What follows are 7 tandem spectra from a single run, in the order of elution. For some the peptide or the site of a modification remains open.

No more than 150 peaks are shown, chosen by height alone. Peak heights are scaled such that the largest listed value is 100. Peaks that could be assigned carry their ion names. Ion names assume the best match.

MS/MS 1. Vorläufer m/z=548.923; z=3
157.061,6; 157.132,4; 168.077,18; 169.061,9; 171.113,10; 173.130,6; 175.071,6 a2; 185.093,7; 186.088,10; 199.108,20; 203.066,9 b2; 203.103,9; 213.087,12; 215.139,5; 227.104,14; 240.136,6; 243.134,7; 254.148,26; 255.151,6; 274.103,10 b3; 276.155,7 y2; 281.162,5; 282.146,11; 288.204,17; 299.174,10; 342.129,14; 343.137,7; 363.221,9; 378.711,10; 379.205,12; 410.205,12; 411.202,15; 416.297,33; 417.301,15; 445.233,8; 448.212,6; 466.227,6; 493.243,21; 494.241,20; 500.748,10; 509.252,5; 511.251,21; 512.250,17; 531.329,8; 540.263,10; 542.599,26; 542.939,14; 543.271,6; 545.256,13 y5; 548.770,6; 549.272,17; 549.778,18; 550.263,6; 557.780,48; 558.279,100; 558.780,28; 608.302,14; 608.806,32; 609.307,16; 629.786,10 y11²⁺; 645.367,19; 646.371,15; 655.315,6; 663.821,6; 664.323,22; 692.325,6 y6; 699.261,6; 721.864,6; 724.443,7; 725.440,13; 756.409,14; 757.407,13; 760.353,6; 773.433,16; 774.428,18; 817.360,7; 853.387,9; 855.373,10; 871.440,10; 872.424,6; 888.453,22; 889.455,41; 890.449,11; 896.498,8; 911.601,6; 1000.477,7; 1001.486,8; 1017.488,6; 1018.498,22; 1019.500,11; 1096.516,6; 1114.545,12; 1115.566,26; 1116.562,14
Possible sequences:
1) SDALDGEKHFPGDEK [90%]
Chemical formula: C70H105N19O27
Probable second peptide in the scan: QGIETPEDQNDLRK (3+), giving b2 186.088, b3 299.174, y3 416.297, y4 531.329, y5 645.367, y7 888.453, y9 1114.545

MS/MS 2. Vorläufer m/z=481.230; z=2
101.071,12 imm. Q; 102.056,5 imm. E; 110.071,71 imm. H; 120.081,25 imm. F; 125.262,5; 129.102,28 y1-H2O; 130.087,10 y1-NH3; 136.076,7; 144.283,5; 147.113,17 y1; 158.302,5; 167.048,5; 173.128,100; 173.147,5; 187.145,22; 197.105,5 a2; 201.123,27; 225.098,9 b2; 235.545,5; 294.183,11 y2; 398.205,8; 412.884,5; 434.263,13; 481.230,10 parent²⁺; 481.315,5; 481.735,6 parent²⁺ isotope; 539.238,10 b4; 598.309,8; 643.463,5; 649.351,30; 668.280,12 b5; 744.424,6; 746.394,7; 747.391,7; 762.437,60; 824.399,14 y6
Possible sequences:
1) HSWQEFK [99%]
Chemical formula: C45H60N12O12
From protein: Phosphatidylinositol 3,4,5-trisphosphate-dependent Rac exchanger 1 protein (Prex1, Q69ZK0)

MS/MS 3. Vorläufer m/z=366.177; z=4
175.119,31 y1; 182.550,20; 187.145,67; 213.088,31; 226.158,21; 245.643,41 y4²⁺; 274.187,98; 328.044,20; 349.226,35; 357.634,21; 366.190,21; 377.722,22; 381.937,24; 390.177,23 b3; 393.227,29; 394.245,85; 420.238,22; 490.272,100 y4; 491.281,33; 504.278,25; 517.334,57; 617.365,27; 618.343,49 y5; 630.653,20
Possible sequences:
1) EIM[Oxidation]YYQQALMR [80%]
2) EIMYYQQALM[Oxidation]R [10%]
Positional isomers that this scan does not fully resolve.
From protein: Regulator of G-protein signaling 9 (Rgs9, O54828)

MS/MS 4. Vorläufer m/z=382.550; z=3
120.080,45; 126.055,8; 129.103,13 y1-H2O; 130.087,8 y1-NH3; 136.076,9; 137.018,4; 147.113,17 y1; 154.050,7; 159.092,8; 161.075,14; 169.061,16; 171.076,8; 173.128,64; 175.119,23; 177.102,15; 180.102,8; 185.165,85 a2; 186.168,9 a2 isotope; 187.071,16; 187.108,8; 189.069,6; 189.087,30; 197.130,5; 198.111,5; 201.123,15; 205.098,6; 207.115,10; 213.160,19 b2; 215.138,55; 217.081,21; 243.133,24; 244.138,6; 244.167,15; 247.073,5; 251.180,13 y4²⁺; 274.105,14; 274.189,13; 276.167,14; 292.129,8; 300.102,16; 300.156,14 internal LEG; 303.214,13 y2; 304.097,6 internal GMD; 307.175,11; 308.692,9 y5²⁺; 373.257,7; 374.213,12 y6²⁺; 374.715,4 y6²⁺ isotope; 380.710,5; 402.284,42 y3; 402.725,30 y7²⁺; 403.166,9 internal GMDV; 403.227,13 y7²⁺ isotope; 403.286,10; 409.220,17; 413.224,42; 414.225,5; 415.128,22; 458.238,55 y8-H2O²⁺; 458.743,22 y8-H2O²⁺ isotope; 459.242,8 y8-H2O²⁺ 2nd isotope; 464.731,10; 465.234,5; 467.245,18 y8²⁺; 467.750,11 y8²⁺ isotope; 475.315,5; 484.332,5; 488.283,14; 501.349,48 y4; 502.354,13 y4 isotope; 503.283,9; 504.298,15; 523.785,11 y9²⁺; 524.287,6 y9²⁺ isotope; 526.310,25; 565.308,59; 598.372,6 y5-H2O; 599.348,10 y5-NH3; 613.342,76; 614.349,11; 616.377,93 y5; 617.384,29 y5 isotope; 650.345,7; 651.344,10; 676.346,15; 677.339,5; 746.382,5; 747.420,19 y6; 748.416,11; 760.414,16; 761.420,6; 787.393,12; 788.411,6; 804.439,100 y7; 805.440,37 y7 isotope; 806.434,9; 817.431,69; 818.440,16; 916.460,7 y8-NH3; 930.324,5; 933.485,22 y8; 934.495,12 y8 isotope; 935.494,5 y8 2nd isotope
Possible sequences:
1) VLEGMDVVRK [99%]
Chemical formula: C49H88N14O15S
From protein: Peptidyl-prolyl cis-trans isomerase B (Ppib, P24369)
Probable second peptide in the scan: LSEGFSIHTR (3+), giving y1 175.119, b2 201.123, y2 276.167, y3 413.224, y4 526.310, y5 613.342, y6 760.414, y7 817.431

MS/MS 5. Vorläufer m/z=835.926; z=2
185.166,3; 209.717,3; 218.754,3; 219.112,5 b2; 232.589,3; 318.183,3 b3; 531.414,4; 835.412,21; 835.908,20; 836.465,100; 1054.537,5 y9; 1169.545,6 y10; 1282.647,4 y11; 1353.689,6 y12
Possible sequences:
1) FAVALDSDQNNIHVK [90%]
Chemical formula: C73H115N21O24
From protein: Transcription elongation factor SPT5 (Supt5h, O55201)

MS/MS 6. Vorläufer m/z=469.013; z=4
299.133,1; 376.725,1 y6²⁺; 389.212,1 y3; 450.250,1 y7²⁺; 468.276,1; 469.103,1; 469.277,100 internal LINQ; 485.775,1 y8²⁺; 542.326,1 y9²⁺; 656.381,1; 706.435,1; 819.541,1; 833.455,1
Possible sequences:
1) LSKDQFALAFHLINQK [90%]
Chemical formula: C87H137N23O23
From protein: Epidermal growth factor receptor substrate 15 (Eps15, P42567)

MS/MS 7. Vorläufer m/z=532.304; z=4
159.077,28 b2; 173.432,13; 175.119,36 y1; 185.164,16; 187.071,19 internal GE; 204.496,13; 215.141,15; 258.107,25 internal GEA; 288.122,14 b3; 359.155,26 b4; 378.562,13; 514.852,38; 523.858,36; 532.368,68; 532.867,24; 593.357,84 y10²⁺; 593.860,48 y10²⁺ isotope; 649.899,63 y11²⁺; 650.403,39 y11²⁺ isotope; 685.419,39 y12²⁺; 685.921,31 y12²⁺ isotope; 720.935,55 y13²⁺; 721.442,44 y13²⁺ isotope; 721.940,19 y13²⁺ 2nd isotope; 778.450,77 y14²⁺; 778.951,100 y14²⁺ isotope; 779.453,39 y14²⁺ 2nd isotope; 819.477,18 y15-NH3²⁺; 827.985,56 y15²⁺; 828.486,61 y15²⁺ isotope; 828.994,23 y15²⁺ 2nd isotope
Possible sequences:
1) TGEAIVDAALSALRQLVKDR [99%]
Chemical formula: C91H160N28O30
From protein: Protein disulfide-isomerase A6 (Pdia6, Q922R8)

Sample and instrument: Sample from Mus musculus. Proteolytic enzyme: trypsin. Instrument: Orbitrap Exploris 480; fragmentation: HCD.